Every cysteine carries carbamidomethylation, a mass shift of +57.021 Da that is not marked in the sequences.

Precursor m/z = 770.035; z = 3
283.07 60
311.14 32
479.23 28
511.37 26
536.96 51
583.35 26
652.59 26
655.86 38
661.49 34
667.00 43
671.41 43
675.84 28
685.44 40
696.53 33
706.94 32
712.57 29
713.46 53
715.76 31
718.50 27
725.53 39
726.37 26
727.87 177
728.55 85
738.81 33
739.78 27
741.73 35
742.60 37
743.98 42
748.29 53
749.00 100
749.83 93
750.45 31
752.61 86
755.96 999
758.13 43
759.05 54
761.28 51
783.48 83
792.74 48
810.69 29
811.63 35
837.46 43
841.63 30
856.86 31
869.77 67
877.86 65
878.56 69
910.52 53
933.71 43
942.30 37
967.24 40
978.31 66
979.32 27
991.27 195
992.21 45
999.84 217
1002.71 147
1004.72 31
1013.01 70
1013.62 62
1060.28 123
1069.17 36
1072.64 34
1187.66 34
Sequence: FYDQK(carb)EPAVDDFNLHIADK
Probability correct: 0.80
Other candidates: (carb)-FYDQKEPAVDDFNLHIADK (confidence 0.05)
Taxon: Bacillus subtilis
Peak labels, assuming the first: y17^2 999.84, y13^2 727.87, y14-18^2 783.48, y10 1187.66, y6 696.53, b2 311.14, y5 583.35

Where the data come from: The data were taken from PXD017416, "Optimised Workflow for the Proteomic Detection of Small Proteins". In terms of species, the sample is from Bacillus subtilis subsp. subtilis str. 168. Recorded for this sample: strain: 168 trp+; material: cells; extract: Lys-C digest; method: LTQ Orbitrap Elite, CID. Fragmentation technique: CID. Fragments were measured at unit resolution, so match them within 0.5 m/z.